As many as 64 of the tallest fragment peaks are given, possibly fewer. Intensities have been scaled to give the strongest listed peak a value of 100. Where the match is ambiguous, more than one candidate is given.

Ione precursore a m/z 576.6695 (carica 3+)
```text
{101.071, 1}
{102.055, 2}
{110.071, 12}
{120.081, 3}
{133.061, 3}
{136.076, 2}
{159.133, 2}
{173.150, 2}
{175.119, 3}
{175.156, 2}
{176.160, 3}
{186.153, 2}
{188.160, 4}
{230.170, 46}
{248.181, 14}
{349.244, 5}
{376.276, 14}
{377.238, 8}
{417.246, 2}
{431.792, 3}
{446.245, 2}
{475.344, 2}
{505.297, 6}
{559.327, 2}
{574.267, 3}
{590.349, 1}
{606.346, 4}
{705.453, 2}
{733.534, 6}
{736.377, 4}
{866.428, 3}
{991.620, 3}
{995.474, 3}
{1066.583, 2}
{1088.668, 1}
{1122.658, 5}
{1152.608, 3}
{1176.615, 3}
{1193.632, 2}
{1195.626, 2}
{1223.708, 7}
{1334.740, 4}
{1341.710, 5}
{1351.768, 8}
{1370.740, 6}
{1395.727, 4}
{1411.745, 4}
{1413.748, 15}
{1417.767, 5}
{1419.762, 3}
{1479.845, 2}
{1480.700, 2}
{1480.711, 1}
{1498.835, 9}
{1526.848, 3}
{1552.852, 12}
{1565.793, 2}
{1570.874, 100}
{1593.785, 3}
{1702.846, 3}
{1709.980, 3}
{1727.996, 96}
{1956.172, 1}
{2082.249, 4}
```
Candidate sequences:
1. [TMT6plex]-FQTMEEK[TMT6plex]K[TMT6plex] (near certain)
Precursor error: -1.7 ppm | Explained intensity: 45% | Bonds covered: 7 of 7 | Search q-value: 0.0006 | From protein: Large ribosomal subunit protein uL3 (RPL3, P39023) | Observed mass: 1726.987 Da | Order taken from the database: none
Peak labels:
- 376.276: y1
- 733.534: y2
- 431.792: y3++
- 991.620: y4
- 1122.658: y5
- 1223.708: y6
- 1351.768: y7
- 377.238: b1
- 505.297: b2
- 606.346: b3
- 866.428: b5
- 995.474: b6
- 349.244: a1
- 1727.996: prec
- 101.071: imm(Q)
- 102.055: imm(E)
- 120.081: imm(F)
- 230.170: cleaved tag

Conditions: Taxon: Homo sapiens. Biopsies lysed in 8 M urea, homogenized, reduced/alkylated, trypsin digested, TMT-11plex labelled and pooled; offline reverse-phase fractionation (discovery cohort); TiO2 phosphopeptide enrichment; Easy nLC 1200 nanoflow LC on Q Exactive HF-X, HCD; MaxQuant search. Digested with trypsin. The instrument in this experiment was Q Exactive HF-X. Peaks come from MaxQuant's processed lists, in which most multiply charged fragments are given as 1+.